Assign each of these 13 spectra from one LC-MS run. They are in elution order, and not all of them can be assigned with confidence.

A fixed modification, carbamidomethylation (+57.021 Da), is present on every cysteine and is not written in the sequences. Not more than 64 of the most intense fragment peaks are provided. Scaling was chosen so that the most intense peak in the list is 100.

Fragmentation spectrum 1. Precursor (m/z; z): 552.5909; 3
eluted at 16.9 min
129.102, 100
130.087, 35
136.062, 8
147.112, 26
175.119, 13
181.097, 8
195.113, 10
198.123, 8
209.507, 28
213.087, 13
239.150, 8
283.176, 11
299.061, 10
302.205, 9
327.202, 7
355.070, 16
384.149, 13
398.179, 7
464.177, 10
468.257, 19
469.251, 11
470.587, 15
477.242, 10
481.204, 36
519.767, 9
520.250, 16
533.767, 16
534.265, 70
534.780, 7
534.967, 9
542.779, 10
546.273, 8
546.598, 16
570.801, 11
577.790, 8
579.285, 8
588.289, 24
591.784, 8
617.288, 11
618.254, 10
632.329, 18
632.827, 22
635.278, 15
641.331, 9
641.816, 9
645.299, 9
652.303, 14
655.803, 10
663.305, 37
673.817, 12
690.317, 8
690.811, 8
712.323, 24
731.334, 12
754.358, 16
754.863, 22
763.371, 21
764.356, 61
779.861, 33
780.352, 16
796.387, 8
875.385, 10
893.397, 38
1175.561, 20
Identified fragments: 175.12 y1, 477.24 y5, 534.27 y6, 663.31 y7, 764.36 y8, 893.40 y9, 1175.56 y12, 588.29 y12²⁺, 645.30 y13²⁺, 673.82 y14²⁺, 731.33 y15²⁺, 779.86 y16²⁺, 195.11 b2, 481.20 b5, 635.28 b7, 763.37 b8, 690.81 b15²⁺, 579.29 y12-H2O²⁺, 464.18 b5-NH3, 618.25 b7-NH3, 875.39 b9-NH3, 546.60 precursor-H2O³⁺, 213.09 internal PD, 283.18 internal PGK, 384.15 internal PDGN
Plausible peptides:
1. PPDGNPGKETEGGSGTR: very high
PTMs: none | Chemical formula: C66H106N22O28 | Mass error: -2.3 ppm | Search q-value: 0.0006 | Stretches of unproven order: P6-G7, G13-G15

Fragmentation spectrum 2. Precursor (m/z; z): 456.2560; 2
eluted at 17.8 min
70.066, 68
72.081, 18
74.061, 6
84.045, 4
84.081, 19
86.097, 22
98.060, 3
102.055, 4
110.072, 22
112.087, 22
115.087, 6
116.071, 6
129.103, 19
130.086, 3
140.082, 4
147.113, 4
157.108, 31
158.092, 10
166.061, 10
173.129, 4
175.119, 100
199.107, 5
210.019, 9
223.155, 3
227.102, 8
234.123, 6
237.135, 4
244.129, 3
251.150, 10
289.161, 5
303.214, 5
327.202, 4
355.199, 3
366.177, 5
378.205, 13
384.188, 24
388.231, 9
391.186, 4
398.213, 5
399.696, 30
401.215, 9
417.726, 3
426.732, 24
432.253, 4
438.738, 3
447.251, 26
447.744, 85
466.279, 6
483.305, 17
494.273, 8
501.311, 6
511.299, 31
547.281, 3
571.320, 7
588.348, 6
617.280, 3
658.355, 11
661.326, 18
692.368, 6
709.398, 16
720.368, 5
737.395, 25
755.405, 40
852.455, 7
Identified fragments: no assignments
Plausible peptides: unassigned

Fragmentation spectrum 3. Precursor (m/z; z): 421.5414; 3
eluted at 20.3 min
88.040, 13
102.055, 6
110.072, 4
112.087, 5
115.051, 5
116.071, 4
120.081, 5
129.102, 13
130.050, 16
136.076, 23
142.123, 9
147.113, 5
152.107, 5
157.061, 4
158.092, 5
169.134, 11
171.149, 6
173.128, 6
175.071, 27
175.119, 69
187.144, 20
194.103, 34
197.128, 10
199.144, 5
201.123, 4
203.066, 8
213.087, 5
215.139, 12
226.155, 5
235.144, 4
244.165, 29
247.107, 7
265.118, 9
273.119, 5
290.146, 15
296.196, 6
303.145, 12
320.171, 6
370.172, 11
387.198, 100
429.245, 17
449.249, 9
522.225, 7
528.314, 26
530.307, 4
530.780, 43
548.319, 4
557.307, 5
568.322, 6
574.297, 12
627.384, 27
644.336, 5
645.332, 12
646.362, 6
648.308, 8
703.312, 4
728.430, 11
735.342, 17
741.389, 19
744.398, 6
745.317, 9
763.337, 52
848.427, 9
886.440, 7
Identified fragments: 175.12 y1, 290.15 y2, 387.20 y3, 194.10 y3²⁺, 557.31 y5, 644.34 y6, 741.39 y7, 449.25 y8²⁺, 530.78 y9²⁺, 574.30 y10²⁺, 203.07 b2, 522.23 b4, 763.34 b7, 158.09 y1-NH3, 273.12 y2-NH3, 370.17 y3-NH3, 88.04 a1, 175.07 a2, 735.34 a7, 213.09 internal PD, 320.17 internal YR, 112.09 imm. R-NH3, 136.08 imm. Y
Plausible peptides:
1. DSYRPSGIPDR: moderate

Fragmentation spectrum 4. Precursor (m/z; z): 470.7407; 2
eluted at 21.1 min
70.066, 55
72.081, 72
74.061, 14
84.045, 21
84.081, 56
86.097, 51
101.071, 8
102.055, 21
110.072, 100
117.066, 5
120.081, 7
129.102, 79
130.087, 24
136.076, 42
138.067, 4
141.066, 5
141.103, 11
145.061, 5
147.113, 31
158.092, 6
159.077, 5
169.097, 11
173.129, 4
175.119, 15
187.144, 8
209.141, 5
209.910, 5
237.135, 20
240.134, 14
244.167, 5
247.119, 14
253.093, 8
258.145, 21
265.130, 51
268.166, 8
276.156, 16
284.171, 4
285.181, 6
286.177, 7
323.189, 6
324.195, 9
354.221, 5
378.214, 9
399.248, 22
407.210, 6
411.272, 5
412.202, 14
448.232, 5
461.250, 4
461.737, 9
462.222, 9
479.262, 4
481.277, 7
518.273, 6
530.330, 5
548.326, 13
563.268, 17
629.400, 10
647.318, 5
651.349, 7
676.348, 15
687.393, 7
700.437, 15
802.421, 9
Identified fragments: 147.11 y1, 276.16 y2, 462.22 y4, 563.27 y5, 676.35 y6, 407.21 y7²⁺, 265.13 b2, 378.21 b3, 479.26 b4, 240.13 b4²⁺, 129.10 y1-H2O, 130.09 y1-NH3, 258.15 y2-H2O, 247.12 b2-H2O, 461.25 b4-H2O, 518.27 b5-H2O, 647.32 b6-H2O, 237.14 a2, 461.74 precursor-H2O²⁺, 141.07 internal TG-H2O, 159.08 internal TG, 72.08 imm. V, 74.06 imm. T, 84.05 imm. E-H2O, 84.08 imm. K-NH3, 86.10 imm. L/I, 102.06 imm. E, 110.07 imm. H
Plausible peptides:
1. [+27.9949]-VHLTGEEK: high
PTMs: formylation on the N-terminus | Chemical formula: C40H65N11O15 | Mass error: +0.7 ppm | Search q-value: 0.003 | Stretches of unproven order: G5-E6

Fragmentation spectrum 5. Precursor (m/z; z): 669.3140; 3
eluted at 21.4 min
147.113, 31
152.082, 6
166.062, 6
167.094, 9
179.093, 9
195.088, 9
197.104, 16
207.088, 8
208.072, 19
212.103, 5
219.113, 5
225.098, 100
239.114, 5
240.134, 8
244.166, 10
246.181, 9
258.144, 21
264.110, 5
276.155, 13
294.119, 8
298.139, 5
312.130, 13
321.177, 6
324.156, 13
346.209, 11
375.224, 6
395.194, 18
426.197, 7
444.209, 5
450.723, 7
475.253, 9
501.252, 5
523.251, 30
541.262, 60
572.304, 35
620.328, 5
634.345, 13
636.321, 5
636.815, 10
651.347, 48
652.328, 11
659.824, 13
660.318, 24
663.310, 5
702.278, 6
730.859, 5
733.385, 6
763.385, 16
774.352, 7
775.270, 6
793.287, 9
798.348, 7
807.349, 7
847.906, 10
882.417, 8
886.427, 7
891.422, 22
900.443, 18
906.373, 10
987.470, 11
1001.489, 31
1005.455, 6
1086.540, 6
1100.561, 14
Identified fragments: 147.11 y1, 276.16 y2, 375.22 y3, 620.33 y6, 763.39 y7, 900.44 y8, 450.72 y8²⁺, 1001.49 y9, 501.25 y9²⁺, 1100.56 y10, 730.86 y13²⁺, 847.91 y15²⁺, 891.42 y16²⁺, 225.10 b2, 312.13 b3, 793.29 b7, 906.37 b8, 1005.46 b9, 258.14 y2-H2O, 207.09 b2-H2O, 294.12 b3-H2O, 807.35 b15-H2O²⁺, 197.10 a2, 663.31 precursor-H2O³⁺, 239.11 internal TH
Plausible peptides:
1. SHSSFSCLVTHE[+14.0157]GSTVEK: moderate

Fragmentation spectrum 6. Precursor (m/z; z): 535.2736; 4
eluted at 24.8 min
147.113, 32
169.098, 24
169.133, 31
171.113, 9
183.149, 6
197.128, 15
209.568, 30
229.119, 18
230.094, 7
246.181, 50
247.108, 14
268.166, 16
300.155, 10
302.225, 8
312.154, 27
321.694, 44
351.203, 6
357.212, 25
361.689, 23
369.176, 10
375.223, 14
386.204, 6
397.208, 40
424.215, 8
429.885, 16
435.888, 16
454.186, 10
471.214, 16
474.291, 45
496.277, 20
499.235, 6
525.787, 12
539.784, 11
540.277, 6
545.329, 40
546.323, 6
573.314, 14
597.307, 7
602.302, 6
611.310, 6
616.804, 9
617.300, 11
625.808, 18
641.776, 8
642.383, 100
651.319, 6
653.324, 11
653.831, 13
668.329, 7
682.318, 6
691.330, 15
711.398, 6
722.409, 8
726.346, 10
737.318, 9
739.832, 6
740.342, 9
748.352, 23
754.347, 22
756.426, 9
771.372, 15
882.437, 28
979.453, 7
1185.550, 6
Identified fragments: 147.11 y1, 246.18 y2, 375.22 y3, 474.29 y4, 545.33 y5, 642.38 y6, 321.69 y6²⁺, 756.43 y7, 471.21 b4, 754.35 b6, 882.44 b7, 539.78 b9²⁺, 625.81 b11²⁺, 691.33 b12²⁺, 748.35 b13²⁺, 499.24 b13³⁺, 357.21 y3-H2O, 454.19 b4-NH3, 737.32 b6-NH3, 616.80 b11-H2O²⁺, 617.30 b11-NH3²⁺, 682.32 b12-H2O²⁺, 739.83 b13-NH3²⁺, 230.09 a2, 726.35 a6, 169.10 internal PA, 169.13 internal PV-CO, 171.11 internal AV, 197.13 internal PV, 229.12 internal VE, 268.17 internal PAV, 300.16 internal AVE, 312.15 internal PVN[+0.9840], 369.18 internal PVN[+0.9840]G, 397.21 internal PAVE, 496.28 internal PAVEV, 722.41 internal PGRPWK
Plausible peptides:
1. CPGRPWKPVN[+0.9840]GMNPAVEVK selected as M+1: high
PTMs: deamidation on N10 | Chemical formula: C94H149N27O26S2 | Stretches of unproven order: C1-R4, P5-W6, P8-V9, N10-G11

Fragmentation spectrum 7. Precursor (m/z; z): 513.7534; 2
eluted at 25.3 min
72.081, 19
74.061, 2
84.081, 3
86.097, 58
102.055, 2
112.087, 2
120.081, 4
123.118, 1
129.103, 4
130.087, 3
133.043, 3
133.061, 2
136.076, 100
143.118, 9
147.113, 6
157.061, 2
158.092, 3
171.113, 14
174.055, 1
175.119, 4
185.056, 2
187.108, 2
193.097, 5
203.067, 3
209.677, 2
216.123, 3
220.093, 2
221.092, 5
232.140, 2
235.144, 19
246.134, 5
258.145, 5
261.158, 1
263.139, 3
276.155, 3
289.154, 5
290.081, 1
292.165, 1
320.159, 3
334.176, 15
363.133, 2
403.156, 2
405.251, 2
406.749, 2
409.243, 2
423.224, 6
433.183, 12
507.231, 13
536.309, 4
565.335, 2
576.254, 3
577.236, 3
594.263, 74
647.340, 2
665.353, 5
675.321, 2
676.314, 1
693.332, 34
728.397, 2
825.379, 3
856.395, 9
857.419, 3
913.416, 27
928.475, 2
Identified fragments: 175.12 y1, 232.14 y2, 507.23 y4, 594.26 y5, 693.33 y6, 856.40 y7, 913.42 y8, 171.11 b2, 334.18 b3, 158.09 y1-NH3, 433.18 y3-NH3, 576.25 y5-H2O, 577.24 y5-NH3, 675.32 y6-H2O, 143.12 a2, 187.11 internal VS, 193.10 internal GY-CO, 221.09 internal GY, 235.14 internal YV-CO, 263.14 internal YV, 320.16 internal GYV, 72.08 imm. V, 86.10 imm. L/I, 112.09 imm. R-NH3, 136.08 imm. Y
Plausible peptides:
1. IGYVSGW[+31.9898]GR: high
PTMs: dioxidation on W7 | Chemical formula: C46H67N13O14 | Mass error: -0.8 ppm | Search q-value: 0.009 | Stretches of unproven order: G6-W7

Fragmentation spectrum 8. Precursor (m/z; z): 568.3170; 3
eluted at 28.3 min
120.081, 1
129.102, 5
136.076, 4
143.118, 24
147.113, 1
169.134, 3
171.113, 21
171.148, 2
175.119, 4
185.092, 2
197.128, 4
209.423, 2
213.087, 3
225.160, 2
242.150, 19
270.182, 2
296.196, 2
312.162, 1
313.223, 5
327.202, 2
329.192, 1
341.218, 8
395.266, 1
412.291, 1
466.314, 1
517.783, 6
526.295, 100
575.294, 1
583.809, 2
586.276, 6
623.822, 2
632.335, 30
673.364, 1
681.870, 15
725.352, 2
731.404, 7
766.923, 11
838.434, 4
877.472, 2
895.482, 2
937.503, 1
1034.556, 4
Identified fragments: 175.12 y1, 329.19 y3, 586.28 y5, 526.30 y9²⁺, 583.81 y10²⁺, 632.34 y11²⁺, 681.87 y12²⁺, 731.40 y13²⁺, 766.92 y14²⁺, 171.11 b2, 242.15 b3, 341.22 b4, 725.35 y6-NH3, 838.43 y7-NH3, 937.50 y8-NH3, 1034.56 y9-NH3, 517.78 y9-NH3²⁺, 575.29 y10-NH3²⁺, 623.82 y11-NH3²⁺, 143.12 a2, 313.22 a4, 169.13 internal VP-CO, 185.09 internal PD-CO, 197.13 internal VP, 213.09 internal PD, 270.18 internal AVV, 296.20 internal VVP, 466.31 internal PVLR
Plausible peptides:
1. GIAVVPDPVLRPCPGR: very high
PTMs: only the fixed ones | Chemical formula: C75H127N23O20S | Mass error: -3.3 ppm | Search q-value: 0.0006 | Stretches of unproven order: G1-I2, P8-R11, P12-C13, P14-G15

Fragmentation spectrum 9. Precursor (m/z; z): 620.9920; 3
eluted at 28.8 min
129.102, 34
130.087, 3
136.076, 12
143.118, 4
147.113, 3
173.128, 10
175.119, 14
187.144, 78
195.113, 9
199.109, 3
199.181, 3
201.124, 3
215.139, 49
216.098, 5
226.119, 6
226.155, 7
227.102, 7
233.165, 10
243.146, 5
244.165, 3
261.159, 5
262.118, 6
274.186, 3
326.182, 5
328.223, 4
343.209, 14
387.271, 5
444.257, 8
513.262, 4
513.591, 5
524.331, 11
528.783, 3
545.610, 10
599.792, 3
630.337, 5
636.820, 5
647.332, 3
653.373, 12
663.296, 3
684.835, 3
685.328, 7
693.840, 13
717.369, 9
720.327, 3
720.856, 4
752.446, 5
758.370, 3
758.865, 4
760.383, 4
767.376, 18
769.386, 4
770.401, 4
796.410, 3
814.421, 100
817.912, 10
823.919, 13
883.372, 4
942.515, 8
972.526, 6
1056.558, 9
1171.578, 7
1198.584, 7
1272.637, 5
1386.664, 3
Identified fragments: 175.12 y1, 343.21 y3, 444.26 y4, 630.34 y5, 717.37 y6, 814.42 y7, 942.52 y8, 1171.58 y10, 1272.64 y11, 636.82 y11²⁺, 1386.66 y12, 693.84 y12²⁺, 767.38 y13²⁺, 823.92 y14²⁺, 215.14 b2, 328.22 b3, 326.18 y3-NH3, 796.41 y7-H2O, 684.84 y12-H2O²⁺, 685.33 y12-NH3²⁺, 758.37 y13-H2O²⁺, 758.87 y13-NH3²⁺, 187.14 a2, 199.11 internal TP, 216.10 internal NT, 226.16 internal KP, 233.17 internal IF-CO, 261.16 internal IF, 262.12 internal FN
Plausible peptides:
1. TLIFNTNS[+27.9949]KPSWTPAR: moderate

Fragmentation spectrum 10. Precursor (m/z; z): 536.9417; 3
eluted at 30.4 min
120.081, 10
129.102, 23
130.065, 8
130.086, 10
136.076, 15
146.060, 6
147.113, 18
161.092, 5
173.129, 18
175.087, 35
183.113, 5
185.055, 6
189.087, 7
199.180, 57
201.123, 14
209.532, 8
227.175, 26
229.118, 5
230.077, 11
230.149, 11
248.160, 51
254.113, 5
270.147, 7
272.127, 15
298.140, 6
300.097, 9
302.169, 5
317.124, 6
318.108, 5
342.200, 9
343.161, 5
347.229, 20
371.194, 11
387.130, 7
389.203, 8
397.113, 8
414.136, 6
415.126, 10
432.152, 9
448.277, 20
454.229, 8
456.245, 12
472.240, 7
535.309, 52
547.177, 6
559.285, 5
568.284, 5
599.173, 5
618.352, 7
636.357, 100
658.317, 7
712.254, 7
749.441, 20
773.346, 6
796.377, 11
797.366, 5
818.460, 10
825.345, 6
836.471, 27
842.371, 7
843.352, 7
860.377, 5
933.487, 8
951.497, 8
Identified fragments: 147.11 y1, 248.16 y2, 347.23 y3, 448.28 y4, 535.31 y5, 636.36 y6, 749.44 y7, 836.47 y8, 951.50 y9, 227.18 b2, 342.20 b3, 456.25 b4, 658.32 b5, 773.35 b6, 860.38 b7, 129.10 y1-H2O, 130.09 y1-NH3, 230.15 y2-H2O, 818.46 y8-H2O, 933.49 y9-H2O, 568.28 y10-H2O²⁺, 842.37 b7-H2O, 843.35 b7-NH3, 199.18 a2, 161.09 internal TS-CO, 173.13 internal SL-CO, 183.11 internal SL-H2O, 189.09 internal TS, 201.12 internal SL, 229.12 internal LD, 230.08 internal DN, 302.17 internal SLT, 317.12 internal NW[+15.9949], 318.11 internal W[+15.9949]D, 343.16 internal LDN, 389.20 internal SLTS, 432.15 internal DNW[+15.9949], 547.18 internal DNW[+15.9949]D
Plausible peptides:
1. LLDNW[+15.9949]DSLTSTVTK: moderate

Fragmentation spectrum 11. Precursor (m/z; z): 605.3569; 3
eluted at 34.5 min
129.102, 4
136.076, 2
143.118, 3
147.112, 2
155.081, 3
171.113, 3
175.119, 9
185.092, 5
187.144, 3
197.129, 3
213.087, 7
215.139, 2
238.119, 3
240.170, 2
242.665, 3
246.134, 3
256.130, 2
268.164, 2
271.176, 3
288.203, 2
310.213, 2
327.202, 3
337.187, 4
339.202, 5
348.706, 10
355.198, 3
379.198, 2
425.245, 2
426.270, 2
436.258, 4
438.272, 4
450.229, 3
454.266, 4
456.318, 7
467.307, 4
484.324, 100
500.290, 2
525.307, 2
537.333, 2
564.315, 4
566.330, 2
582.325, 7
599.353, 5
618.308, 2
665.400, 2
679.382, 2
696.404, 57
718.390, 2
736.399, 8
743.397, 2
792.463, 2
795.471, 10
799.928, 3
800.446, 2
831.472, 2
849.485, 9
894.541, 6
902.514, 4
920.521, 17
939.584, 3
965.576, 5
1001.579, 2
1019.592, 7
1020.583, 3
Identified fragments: 175.12 y1, 288.20 y2, 484.32 y4, 242.67 y4²⁺, 599.35 y5, 696.40 y6, 348.71 y6²⁺, 795.47 y7, 894.54 y8, 965.58 y9, 155.08 b2, 256.13 b3, 355.20 b4, 454.27 b5, 582.33 b6, 679.38 b7, 736.40 b8, 849.49 b9, 920.52 b10, 1019.59 b11, 271.18 y2-NH3, 238.12 b3-H2O, 337.19 b4-H2O, 436.26 b5-H2O, 564.32 b6-H2O, 718.39 b8-H2O, 831.47 b9-H2O, 902.51 b10-H2O, 1001.58 b11-H2O, 327.20 a4, 426.27 a5, 143.12 internal GI-CO, 171.11 internal GI, 185.09 internal PD-CO, 197.13 internal VP, 213.09 internal PD, 268.16 internal PGI, 310.21 internal PVL, 339.20 internal PGIA, 438.27 internal PGIAV, 525.31 internal PTVVQ
Plausible peptides:
1. GPTVVQPGIAVVPDPVLR: very high
PTMs: none | Chemical formula: C83H140N22O23 | Mass error: +1.5 ppm | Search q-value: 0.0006 | Stretches of unproven order: G1-P2, P15-V16

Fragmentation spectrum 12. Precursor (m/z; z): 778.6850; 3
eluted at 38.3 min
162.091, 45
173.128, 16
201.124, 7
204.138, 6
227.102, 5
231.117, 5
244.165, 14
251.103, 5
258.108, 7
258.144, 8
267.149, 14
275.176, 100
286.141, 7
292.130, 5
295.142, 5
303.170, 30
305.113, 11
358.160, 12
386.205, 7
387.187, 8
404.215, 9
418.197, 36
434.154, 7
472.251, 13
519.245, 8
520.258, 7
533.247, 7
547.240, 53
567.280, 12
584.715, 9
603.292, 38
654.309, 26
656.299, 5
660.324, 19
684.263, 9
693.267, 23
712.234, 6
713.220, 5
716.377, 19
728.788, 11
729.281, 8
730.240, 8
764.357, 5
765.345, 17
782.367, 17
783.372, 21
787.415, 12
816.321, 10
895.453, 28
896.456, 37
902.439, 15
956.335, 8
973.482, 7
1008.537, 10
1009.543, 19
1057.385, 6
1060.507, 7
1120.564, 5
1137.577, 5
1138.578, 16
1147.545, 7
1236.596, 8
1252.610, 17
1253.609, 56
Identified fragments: no assignments
Plausible peptides: no reliable match

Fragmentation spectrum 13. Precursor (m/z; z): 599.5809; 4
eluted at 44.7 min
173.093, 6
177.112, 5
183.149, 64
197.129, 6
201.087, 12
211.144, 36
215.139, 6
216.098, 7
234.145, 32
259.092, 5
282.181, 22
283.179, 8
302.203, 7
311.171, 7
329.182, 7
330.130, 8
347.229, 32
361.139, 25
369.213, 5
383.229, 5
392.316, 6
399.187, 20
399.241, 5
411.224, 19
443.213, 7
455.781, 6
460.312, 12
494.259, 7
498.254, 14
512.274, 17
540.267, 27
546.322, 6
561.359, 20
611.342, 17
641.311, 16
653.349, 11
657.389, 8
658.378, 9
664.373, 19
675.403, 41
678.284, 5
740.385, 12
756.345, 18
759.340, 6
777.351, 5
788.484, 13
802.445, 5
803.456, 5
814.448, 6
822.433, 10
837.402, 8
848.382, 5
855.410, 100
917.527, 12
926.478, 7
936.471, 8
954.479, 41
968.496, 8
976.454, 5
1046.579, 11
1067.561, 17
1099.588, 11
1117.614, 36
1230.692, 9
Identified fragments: 234.15 y2, 347.23 y3, 460.31 y4, 561.36 y5, 675.40 y6, 788.48 y7, 917.53 y8, 1046.58 y9, 1117.61 y10, 1230.69 y11, 664.37 y12²⁺, 1099.59 y20²⁺, 197.13 b2, 369.21 b4, 498.25 b5, 611.34 b6, 740.39 b7, 855.41 b8, 954.48 b9, 1067.56 b10, 657.39 y6-H2O, 658.38 y6-NH3, 837.40 b8-H2O, 936.47 b9-H2O, 926.48 a9, 173.09 internal TA, 183.15 internal LP-CO, 201.09 internal AE, 211.14 internal LP, 215.14 internal TI, 216.10 internal NT, 259.09 internal EE, 282.18 internal PLA, 311.17 internal INT-H2O, 329.18 internal INT, 330.13 internal AEE, 399.19 internal PTAE, 411.22 internal PLAE, 443.21 internal AELE, 512.27 internal PTAEL, 540.27 internal PLAEE, 641.31 internal PTAELE, 653.35 internal PLAEEI
Plausible peptides:
1. VPTAELEDVLPLAEEINTILSK selected as M+1: very high
PTMs: none | Chemical formula: C107H180N24O37 | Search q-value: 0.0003 | Stretches of unproven order: V1-P2, T3-A4, S21-K22

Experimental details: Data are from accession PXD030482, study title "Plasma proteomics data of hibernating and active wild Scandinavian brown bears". Origin (species): Ursus arctos arctos. Experimental condition: material: blood plasma (EDTA); extract: 50K MWCO filter permeate. Enzyme: trypsin. Instrument = Q Exactive HF; fragmentation = HCD.